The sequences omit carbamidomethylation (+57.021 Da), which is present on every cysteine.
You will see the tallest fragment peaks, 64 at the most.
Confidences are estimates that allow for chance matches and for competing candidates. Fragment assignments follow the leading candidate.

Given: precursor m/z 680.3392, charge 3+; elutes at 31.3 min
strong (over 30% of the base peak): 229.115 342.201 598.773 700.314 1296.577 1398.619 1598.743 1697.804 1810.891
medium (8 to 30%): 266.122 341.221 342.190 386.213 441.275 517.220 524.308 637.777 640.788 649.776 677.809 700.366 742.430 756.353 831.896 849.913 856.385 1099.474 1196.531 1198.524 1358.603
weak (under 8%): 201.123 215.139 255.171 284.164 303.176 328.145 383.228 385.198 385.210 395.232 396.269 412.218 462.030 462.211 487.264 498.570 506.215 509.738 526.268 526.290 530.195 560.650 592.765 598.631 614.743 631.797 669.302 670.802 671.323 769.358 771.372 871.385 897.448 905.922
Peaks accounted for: 201.123 a2+, 215.139 internal IT, 229.115 b2+, 266.122 internal HQ, 303.176 y2+, 342.201 b3+, 441.275 b4+, 598.773 y10++, 640.788 y11-NH3++, 742.430 b7+, 756.353 y13++, 769.358 y6+, 856.385 y7+, 897.448 y16-NH3++, 1099.474 y9+, 1196.531 y10+, 1398.619 y12+, 1598.743 y14+, 1697.804 y15+, 1810.891 y16+
Sequences that fit:
1) VELVSITTPDQSEAEHQR, 99%
Error: -0.5 ppm; Bond coverage: 11 of 17; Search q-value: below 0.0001; Protein: Serine--tRNA ligase (serS, B8GX53); Organism: Caulobacter vibrioides; Precursor neutral mass: 2037.996 Da

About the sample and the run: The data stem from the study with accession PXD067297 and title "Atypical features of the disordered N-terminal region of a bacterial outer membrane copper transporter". The biological material was derived from Caulobacter vibrioides NA1000. Recorded for this sample: strain: NA1000; medium: PYE. Proteolysis was carried out with trypsin. What were the spectra measured on? timsTOF Pro.